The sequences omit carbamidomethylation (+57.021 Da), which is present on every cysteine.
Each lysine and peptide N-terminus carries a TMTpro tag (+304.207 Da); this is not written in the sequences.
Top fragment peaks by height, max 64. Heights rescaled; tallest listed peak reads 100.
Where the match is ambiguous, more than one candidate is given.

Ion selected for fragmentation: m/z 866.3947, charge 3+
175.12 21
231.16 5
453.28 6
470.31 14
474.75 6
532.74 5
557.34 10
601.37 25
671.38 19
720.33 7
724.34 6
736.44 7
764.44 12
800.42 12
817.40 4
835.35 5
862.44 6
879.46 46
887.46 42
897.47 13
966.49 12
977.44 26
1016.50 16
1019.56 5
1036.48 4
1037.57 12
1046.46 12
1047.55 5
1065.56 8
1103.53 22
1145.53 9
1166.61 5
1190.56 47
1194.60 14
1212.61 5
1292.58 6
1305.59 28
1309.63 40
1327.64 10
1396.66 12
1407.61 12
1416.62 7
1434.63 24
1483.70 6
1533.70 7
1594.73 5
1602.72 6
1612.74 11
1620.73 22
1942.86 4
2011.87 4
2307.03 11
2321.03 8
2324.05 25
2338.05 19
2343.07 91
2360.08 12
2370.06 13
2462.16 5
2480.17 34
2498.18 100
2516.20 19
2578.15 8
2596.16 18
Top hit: RAS(ph)YDSVEDSSESENSPVVR, 0.99
Molecular formula: C97[13C]7H167N28[15N]2O45P | Calculated monoisotopic mass: 2596.1615 Da | Precursor error: +0.3 ppm | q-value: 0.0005 | Measured neutral mass: 2596.162 Da
Ions assigned: 1190.56 y11, 879.46 b5-H3PO4, 887.46 y8, 1309.63 b9-H3PO4, 1305.59 y12, 977.44 b5, 601.37 b3-H3PO4, 1434.63 y13, 1620.73 y15, 1103.53 y10, 175.12 y1, 671.38 y6, 1016.50 y9, 470.31 y4, 1194.60 b8-H3PO4, 966.49 b6-H3PO4, 1407.61 b9, 1046.46 b6-H2O, 764.44 b4-H3PO4, 1396.66 b10-H3PO4, 800.42 y7, 1612.74 b12-H3PO4, 557.34 y5, 1145.53 b7-H2O, 1065.56 b7-H3PO4, 1416.62 y13-H2O, 1533.70 y14, 1483.70 b11-H3PO4, 1292.58 b8, 1602.72 y15-H2O, 453.28 y4-NH3, 231.16 b1(2+), 532.74 b6(2+), 1942.86 b15-H3PO4

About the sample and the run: Derived from Rattus norvegicus. Conditions of this sample: material: hippocampus; time: aged (70 weeks old at start); extract: phosphopeptide enrichment; tmt mix: ethanol gavage and water gavage rats; fraction: 11. Proteolysis: trypsin. Acquired on Q Exactive HF.